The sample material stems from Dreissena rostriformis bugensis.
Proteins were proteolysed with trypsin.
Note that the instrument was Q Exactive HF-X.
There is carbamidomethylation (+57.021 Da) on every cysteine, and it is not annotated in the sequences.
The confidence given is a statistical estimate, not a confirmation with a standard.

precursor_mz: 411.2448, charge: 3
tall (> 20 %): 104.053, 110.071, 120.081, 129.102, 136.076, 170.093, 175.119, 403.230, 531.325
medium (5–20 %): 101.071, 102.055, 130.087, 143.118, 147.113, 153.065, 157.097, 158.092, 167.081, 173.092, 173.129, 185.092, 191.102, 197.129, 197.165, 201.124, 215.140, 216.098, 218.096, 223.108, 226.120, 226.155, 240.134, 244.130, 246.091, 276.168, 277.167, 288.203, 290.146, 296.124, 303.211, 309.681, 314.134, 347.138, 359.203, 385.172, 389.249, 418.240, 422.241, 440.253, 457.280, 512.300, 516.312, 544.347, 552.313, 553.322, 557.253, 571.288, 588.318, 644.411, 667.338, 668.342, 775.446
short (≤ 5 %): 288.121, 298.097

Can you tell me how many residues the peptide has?
The peptide has 10 residues.

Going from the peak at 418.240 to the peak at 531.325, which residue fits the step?
A difference of 113.085 is observed; it matches leucine or isoleucine (L/I), residue mass 113.084.

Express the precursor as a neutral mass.
Take the m/z, subtract 1.00728, multiply what remains by 3, and you get 1230.713 Da.

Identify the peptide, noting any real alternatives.
#1 KLSQMILDRK	0.99

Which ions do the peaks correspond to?
m/z 129.102: y_1-H2O
m/z 531.325: y_4
m/z 104.053: imm M
m/z 147.113: y_1
m/z 644.411: y_5
m/z 303.211: y_2
m/z 418.240: y_3
m/z 440.253: b_4-NH3
m/z 130.087: y_1-NH3
m/z 588.318: b_5
m/z 552.313: y_9(2+)
m/z 457.280: b_4
m/z 347.138: int SQM
m/z 571.288: b_5-NH3
m/z 101.071: imm Q
m/z 775.446: y_6

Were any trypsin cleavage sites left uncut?
2, after K1 and R9.

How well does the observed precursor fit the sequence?
The m/z calculates to 411.2446, so the error is +0.6 ppm.

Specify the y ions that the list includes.
y1, y2, y3, y4, y5, y6 and y9.

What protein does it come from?
PCI domain-containing protein (DPMN_065823, A0A9D3YX69, Dreissena polymorpha), residues 480 to 489.